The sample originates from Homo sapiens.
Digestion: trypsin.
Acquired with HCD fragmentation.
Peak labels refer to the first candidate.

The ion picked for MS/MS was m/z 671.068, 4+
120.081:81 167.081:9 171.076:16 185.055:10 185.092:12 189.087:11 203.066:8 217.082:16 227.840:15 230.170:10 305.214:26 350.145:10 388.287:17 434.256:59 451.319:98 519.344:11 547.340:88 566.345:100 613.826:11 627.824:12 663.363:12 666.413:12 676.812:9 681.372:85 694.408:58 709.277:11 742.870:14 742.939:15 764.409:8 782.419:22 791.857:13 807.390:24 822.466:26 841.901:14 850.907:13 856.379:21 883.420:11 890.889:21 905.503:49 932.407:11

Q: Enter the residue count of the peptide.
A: 17 residues.

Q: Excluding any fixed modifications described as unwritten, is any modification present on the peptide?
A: Yes, the peptide bears a TMTpro tag on the N-terminus, phosphorylation on T5 and a TMTpro tag on K17.

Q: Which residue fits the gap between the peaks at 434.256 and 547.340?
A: Between the peaks lies a gap of 113.084, matching leucine or isoleucine (L/I), for which the residue mass is 113.084.

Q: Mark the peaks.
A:
451.319 → y1 +K(tmtpro)
566.345 → y2 +D
681.372 → y3 +D
782.419 → y4 +T
434.256 → b1 +(tmtpro)-E
547.340 → b2 +L
694.408 → b3 +F
822.466 → b4 +Q
676.812 → b8 2+
791.857 → b10 2+ +TE
856.379 → b11 2+ +E
663.363 → y3-H2O
764.409 → y4-H2O
905.503 → b5-H3PO4
627.824 → b8-H3PO4 2+
742.870 → b10-H3PO4 2+
807.390 → b11-H3PO4 2+
850.907 → b12-H3PO4 2+
890.889 → b12-H2O 2+
519.344 → a2
666.413 → a3
171.076 → internal-ST-H2O
189.087 → internal-ST
217.082 → internal-ES
350.145 → internal-PDH
709.277 → internal-PDHTEE
120.081 → imm(F)
305.214 → intact tag

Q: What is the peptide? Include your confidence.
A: {"(tmtpro)-ELFQT(ph)PDHTEESTTDDK(tmtpro)": 0.98}

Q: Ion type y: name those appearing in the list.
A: y1, y2, y3 and y4.

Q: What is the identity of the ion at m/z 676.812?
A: The ion at m/z 676.812 is b8 2+, corresponding to the first 8 residues (ELFQTPDH), charge 2+.

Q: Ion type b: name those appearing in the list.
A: b1, b2, b3, b4, b8, b10 and b11.